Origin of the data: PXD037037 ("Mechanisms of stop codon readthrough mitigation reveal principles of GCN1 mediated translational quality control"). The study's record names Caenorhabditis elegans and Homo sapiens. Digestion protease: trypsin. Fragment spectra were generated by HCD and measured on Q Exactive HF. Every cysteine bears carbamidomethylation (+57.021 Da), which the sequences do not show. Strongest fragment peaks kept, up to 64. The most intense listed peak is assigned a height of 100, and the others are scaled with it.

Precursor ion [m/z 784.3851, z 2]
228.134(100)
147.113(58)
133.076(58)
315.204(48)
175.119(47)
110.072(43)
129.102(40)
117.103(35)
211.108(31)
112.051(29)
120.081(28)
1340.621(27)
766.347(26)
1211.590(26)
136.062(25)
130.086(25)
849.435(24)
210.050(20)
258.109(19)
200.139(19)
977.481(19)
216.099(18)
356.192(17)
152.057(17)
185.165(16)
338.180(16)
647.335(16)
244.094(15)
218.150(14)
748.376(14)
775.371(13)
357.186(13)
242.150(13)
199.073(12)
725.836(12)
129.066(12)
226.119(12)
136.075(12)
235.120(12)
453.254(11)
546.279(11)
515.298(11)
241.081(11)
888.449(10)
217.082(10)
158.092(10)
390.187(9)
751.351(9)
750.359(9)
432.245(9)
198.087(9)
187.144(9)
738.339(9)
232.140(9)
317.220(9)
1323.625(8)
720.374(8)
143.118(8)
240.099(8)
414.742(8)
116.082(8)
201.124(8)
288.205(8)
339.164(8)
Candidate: VQESFQTTTNDVAK (near certain)
Modified residues: none; Calculated monoisotopic mass: 1566.7526 Da; Matched intensity: 42%; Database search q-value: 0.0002; Taxon: Caenorhabditis elegans; Precursor neutral mass: 1566.756 Da; Order not shown by the fragments: V1-Q2, S4-F5
Ion assignments: 147.113 [y(1)] | 218.150 [y(2)] | 317.220 [y(3)] | 432.245 [y(4)] | 546.279 [y(5)] | 647.335 [y(6)] | 748.376 [y(7)] | 849.435 [y(8)] | 977.481 [y(9)] | 1211.590 [y(11)] | 1340.621 [y(12)] | 228.134 [b(2)] | 129.102 [y(1)-H2O] | 130.086 [y(1)-NH3] | 201.124 [y(2)-NH3] | 1323.625 [y(12)-NH3] | 725.836 [y(13)-H2O++] | 211.108 [b(2)-NH3] | 339.164 [b(3)-H2O] | 200.139 [a(2)] | 775.371 [precursor-H2O++] | 120.081 [F immonium]